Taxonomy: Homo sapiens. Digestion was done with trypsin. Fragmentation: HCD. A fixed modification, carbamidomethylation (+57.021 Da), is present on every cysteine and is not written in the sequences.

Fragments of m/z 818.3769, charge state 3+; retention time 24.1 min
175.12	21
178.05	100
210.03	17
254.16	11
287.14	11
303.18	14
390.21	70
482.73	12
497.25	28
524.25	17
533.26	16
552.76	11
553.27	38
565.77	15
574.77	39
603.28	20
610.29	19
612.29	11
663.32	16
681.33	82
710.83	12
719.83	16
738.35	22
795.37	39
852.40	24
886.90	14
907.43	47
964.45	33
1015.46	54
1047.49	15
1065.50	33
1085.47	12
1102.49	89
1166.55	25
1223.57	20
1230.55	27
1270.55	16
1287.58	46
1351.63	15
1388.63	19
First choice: none found